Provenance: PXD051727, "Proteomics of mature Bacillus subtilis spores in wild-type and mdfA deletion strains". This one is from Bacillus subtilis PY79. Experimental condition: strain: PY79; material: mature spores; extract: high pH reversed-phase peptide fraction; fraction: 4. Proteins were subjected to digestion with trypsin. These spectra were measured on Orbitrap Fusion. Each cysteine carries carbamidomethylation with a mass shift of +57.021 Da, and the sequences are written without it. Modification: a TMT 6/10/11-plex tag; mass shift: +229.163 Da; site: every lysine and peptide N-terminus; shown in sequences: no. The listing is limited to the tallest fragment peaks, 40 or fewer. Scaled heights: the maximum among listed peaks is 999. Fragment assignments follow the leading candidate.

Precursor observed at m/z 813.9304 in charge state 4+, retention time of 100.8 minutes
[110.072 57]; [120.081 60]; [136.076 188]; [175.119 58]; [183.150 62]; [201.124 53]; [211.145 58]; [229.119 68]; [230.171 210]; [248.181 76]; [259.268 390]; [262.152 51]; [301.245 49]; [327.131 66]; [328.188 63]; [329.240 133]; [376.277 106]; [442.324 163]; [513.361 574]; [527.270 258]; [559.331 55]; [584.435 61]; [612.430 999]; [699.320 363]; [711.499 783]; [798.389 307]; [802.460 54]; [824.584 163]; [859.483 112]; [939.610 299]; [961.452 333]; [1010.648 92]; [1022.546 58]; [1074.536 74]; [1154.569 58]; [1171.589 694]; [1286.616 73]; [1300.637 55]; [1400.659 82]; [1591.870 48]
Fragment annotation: 612.430 b4, 711.499 b5, 1171.589 y10, 513.361 b3, 699.320 y6, 961.452 y8, 798.389 y7, 939.610 b7, 527.270 y4, 230.171 intact tag, 136.076 Imm-Y, 442.324 b2, 824.584 b6, 329.240 b1, 1010.648 b8, 1400.659 y12, 1074.536 y9, 1286.616 y11, 229.119 internal-LD, 327.131 internal-NDP, 328.188 internal-VLD, 183.150 internal-PL-CO, 584.435 a4, 1154.569 y10-NH3, 211.145 internal-PL, 175.119 y1, 110.072 Imm-H, 201.124 internal-SL, 262.152 y2, 301.245 a1
Rank 1: VLAVVLDAGTNQESLLNDPLYVGN(deam)QHSR (0.98)
Chemical formula: C139[13C]4H231N38[15N]O47; Theoretical neutral mass: 3251.6989 Da; Precursor error: -2.0 ppm; Share of listed intensity explained: 86%; Cleavages seen: 18 of 27; Protein: NAD-dependent malic enzyme 3 (malS, O34389); Location: 193-220; Observed mass: 3251.692 Da; Residues the ladder does not order: G9-L16, G23-N24, Q25-H26